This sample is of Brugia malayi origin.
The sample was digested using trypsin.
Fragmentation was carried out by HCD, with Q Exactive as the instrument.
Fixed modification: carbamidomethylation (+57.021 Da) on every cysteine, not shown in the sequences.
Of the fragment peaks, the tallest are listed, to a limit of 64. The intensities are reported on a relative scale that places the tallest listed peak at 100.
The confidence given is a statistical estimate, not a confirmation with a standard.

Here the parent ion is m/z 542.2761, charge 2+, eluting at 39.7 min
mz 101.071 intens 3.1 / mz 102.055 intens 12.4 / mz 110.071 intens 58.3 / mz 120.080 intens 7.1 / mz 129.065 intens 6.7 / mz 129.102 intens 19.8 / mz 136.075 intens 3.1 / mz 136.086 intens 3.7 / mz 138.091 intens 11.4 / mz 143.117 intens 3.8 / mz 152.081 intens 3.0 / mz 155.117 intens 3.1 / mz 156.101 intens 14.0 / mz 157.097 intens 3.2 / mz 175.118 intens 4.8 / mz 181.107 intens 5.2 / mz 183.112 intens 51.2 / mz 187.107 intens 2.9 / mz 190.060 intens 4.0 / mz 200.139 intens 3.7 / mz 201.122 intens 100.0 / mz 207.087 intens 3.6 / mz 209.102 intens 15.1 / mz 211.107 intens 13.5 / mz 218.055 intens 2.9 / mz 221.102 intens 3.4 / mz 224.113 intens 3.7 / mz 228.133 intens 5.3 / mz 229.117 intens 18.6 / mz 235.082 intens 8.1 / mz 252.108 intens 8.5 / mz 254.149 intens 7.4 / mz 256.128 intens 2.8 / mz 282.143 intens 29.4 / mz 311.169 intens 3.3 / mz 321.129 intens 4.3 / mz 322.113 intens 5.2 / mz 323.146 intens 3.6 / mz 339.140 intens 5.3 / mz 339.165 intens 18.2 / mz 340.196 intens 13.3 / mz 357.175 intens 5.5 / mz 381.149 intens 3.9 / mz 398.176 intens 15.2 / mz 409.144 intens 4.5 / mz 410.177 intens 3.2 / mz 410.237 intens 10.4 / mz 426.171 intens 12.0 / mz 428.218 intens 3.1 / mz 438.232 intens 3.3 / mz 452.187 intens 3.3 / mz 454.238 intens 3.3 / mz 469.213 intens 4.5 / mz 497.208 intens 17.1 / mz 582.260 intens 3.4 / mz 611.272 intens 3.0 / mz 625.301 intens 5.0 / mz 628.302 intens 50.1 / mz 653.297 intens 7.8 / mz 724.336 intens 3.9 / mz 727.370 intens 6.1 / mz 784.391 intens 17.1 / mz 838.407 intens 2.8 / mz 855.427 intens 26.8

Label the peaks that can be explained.
- 101.07: internal-AG-CO
- 102.06: a1
- 110.07: imm(H)
- 129.07: internal-AG
- 129.10: internal-GV-CO
- 157.10: internal-GV
- 181.11: internal-HA-CO
- 187.11: internal-VS
- 201.12: a2
- 209.10: internal-HA
- 211.11: b2-H2O
- 224.11: internal-NH-CO
- 228.13: internal-VAG
- 229.12: b2
- 252.11: internal-NH
- 282.14: b3-H2O
- 321.13: internal-SNH-H2O
- 323.15: internal-NHA
- 339.14: internal-SNH
- 339.17: b4-H2O
- 340.20: y3
- 357.18: b4
- 410.18: internal-SNHA
- 426.17: internal-SSNH
- 428.22: y9^2+
- 438.23: b5-H2O
- 454.24: y4
- 611.27: y6-NH3
- 628.30: y6
- 727.37: y7
- 784.39: y8
- 838.41: y9-NH3
- 855.43: y9

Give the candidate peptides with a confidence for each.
{"EVAGVSSNHAL": "confident"}

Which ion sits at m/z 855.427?
The annotation at m/z 855.427 is y9, which stands for the last 9 residues (AGVSSNHAL), charge 1+.

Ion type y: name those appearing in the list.
y3, y4, y6, y7, y8 and y9.

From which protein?
Barrier-to-autointegration factor 1 (Bma-baf-1, A0A0K0J385), residues 66 to 76.